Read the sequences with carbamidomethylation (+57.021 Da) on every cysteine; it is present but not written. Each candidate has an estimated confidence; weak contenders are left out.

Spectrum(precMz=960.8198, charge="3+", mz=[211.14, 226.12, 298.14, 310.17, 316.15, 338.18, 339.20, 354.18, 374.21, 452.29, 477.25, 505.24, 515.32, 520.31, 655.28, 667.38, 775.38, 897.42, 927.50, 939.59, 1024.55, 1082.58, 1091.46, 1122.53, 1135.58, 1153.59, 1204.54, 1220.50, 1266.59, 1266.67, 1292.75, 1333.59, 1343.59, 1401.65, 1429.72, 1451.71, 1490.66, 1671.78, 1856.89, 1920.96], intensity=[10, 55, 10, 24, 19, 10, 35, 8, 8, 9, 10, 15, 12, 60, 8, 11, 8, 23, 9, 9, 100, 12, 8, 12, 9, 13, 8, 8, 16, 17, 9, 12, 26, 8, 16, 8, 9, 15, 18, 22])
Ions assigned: 310.17 y2+ +YK; 520.31 y4+ +PL; 667.38 y5+ +F; 927.50 y7+ +PY; 1024.55 y8+ +P; 1153.59 y9+ +E; 1266.67 y10+ +I; 1429.72 y11+ +Y; 1920.96 y16+; 1122.53 y18++ +CY; 1451.71 b13+; 1856.89 b16+ +YIE; 1135.58 y9-H2O+; 775.38 y12-NH3++; 211.14 int PL; 226.12 int PQ; 298.14 int PEA; 339.20 int PQI; 374.21 int PLY; 452.29 int PQII; 505.24 int PPYF; 655.28 int PEAGHY
Sequence: GKPQIICYPEAGHYIEPPYFPLYK 90%
Molecular formula: C139H198N30O35S
Calculated monoisotopic mass: 2879.4357 Da
Matched intensity: 68%
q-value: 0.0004
Order taken from the database: G1-I6, C7-Y8, P9-H13, P18-Y19, P21-L22, Y23-K24

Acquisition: organism=Cricetulus griseus. Recorded for this sample: strain: CHO cells; material: cells; extract: membrane fraction. The protease here was trypsin. The measurements were made on Q Exactive HF. Fragment peaks have been charge-reduced to 1+ wherever their charge could be determined.